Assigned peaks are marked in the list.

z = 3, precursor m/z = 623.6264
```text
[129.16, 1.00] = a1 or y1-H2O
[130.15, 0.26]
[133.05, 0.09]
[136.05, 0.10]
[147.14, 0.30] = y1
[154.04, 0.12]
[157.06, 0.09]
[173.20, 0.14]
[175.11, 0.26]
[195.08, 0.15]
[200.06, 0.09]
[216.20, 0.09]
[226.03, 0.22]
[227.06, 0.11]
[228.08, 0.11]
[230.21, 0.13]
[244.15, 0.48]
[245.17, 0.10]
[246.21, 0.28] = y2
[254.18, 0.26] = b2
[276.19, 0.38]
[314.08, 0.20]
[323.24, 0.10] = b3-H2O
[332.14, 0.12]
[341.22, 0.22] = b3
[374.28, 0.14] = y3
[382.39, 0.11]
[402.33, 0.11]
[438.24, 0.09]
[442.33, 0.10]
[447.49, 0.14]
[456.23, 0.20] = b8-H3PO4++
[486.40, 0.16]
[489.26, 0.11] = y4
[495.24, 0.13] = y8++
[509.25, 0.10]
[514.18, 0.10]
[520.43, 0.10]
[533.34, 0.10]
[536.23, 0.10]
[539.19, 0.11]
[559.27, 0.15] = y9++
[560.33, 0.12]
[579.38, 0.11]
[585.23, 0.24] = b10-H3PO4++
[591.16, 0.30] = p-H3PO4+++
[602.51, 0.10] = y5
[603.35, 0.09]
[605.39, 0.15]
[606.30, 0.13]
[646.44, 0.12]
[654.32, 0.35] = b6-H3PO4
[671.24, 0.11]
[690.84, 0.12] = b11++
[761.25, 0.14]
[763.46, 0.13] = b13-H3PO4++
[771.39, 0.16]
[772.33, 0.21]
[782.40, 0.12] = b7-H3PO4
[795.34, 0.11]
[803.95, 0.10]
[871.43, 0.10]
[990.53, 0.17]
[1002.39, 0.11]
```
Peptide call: RPSES[Phospho]DKEEELDKVK 60%; RPS[Phospho]ESDKEEELDKVK 40%
Protein's organism: Mus musculus
Measured neutral mass: 1867.857 Da

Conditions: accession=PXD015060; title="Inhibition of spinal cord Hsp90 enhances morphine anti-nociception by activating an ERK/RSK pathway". The sample comes from Mus musculus. Recorded for this sample: material: spinal cord lysate; extract: SDS-PAGE gel slice, in-gel trypsin digest. MS used: Orbitrap Fusion Lumos. Fragment masses are of low resolution, good to about 0.5 m/z.